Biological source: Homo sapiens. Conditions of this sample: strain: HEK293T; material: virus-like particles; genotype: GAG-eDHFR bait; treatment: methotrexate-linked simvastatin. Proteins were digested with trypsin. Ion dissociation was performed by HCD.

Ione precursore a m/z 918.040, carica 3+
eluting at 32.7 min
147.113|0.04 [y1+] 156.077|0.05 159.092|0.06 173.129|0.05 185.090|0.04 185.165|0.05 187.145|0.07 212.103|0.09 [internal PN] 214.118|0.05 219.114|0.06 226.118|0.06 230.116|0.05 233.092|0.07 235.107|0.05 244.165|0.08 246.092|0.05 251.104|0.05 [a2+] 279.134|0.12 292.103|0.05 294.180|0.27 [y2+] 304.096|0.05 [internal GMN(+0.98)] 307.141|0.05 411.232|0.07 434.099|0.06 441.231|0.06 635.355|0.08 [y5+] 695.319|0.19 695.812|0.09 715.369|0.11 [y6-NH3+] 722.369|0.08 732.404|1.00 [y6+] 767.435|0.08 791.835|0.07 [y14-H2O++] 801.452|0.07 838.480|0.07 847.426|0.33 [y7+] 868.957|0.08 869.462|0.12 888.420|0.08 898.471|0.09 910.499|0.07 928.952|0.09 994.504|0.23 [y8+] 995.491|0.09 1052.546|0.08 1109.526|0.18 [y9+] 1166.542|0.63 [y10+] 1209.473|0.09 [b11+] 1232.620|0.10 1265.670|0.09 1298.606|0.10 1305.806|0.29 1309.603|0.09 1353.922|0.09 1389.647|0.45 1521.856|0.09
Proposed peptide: YDSGQDLDEEGMN(+0.98)MGDFDPNNIFK 50%; alternatively YDSGQ(+0.98)DLDEEGMNMGDFDPNNIFK 30%; alternatively YDSGQDLDEEGMNMGDFDPNNIFK isolated at M+1 5%
Neutral mass: 2751.098 Da